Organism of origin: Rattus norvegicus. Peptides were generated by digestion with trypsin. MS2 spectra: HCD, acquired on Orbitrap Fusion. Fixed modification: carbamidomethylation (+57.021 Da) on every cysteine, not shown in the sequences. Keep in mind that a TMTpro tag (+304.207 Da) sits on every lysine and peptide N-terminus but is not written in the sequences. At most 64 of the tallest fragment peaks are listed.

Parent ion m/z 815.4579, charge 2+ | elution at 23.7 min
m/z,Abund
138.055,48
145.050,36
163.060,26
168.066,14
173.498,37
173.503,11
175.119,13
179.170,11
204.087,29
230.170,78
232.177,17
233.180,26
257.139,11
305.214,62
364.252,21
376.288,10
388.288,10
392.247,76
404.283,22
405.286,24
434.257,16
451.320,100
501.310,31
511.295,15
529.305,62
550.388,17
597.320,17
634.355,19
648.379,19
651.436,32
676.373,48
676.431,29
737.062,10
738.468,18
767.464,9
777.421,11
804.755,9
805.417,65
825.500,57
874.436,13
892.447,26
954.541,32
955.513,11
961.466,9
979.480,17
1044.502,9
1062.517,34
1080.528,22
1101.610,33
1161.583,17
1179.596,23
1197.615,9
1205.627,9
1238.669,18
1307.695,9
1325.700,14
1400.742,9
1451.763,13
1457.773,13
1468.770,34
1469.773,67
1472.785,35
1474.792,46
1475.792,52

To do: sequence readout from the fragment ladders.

The precursor at m/z 815.4579 with charge 2+ has a neutral mass of 1628.901 Da.

Reading from the C-terminal end, the y series starts at water plus a proton (19.018):
y1 451.320: +432.302 = K(+304.21)
y2 550.388: +99.068 = V
y3 651.436: +101.048 = T
y4 738.468: +87.032 = S
y5 825.500: +87.032 = S
y6 954.541: +129.041 = E
y7 1101.610: +147.069 = F
y8 1238.669: +137.059 = H
From the final y ion to the whole peptide (MH+): 391.24 = S with the terminal +304.21

b-ion ladder, read starting at the N-terminus, from a single proton (1.007):
b1 392.247: +391.240 = S with the terminal +304.21
b2 529.305: +137.058 = H
b3 676.373: +147.068 = F
b4 805.417: +129.044 = E
b5 892.447: +87.030 = S
b6 979.480: +87.033 = S
b7 1080.528: +101.048 = T
b8 1179.596: +99.068 = V
(MH+ - H2O) less the final b ion: 432.30 = K(+304.21)

The sequence assigned to this spectrum is SHFESSTVK, and its computed mass is 1628.902 Da.

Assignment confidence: 0.99
Marked peaks: intact tag (305.21), a1+ (364.25), b1+ (392.25), y1+ (451.32), a2+ (501.31), b2-H2O+ (511.30), b2+ (529.31), y2+ (550.39), a3+ (648.38), y3+ (651.44), b3+ (676.37), y4+ (738.47), a4+ (777.42), b4+ (805.42), y5+ (825.50), b5-H2O+ (874.44), b5+ (892.45), y6+ (954.54), b6-H2O+ (961.47), b6+ (979.48), b7-H2O+ (1062.52), b7+ (1080.53), y7+ (1101.61), b8-H2O+ (1161.58), b8+ (1179.60), y8+ (1238.67)